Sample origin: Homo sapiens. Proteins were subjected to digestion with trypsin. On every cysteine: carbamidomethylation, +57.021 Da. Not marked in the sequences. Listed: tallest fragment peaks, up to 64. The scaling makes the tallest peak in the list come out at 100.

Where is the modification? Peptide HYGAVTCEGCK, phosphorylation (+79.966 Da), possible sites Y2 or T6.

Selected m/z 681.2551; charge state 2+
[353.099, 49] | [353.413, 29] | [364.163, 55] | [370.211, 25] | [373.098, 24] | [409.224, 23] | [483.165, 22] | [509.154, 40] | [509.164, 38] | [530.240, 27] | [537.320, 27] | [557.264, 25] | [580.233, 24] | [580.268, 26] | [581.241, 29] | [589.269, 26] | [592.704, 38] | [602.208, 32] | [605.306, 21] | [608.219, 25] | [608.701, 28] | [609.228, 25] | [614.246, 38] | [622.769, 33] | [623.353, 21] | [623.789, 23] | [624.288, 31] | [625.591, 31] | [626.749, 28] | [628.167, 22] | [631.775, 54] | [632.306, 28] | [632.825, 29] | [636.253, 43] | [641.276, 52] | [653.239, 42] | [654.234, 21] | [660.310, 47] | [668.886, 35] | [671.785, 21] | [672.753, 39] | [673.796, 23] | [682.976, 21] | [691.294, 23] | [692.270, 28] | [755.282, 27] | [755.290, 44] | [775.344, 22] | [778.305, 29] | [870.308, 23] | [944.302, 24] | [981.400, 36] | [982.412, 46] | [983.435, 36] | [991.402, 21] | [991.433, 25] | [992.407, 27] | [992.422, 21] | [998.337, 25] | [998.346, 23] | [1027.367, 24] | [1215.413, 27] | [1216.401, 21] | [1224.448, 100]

Placement on Y2 fits b4 at 509.154, b5 at 608.219 and y9 at 981.400; placement on T6 does not. Answer: Y2 (HY[Phospho]GAVTCEGCK).

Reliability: very high, 99%
Annotated peaks: {"a2": 353.099, "y3": 364.163, "b4": 509.154, "b5": 608.219, "y5": 653.239, "precursor-NH3 2+": 672.753, "y9": 981.400, "b8": 998.346, "b10": 1215.413, "y10": 1224.448}
Probable second peptide in the scan: AQAVSEDAGGNEGR, 2+, precursor 680.81. Ions: b4 370.211, y6 589.269, y7 660.310, y10 991.402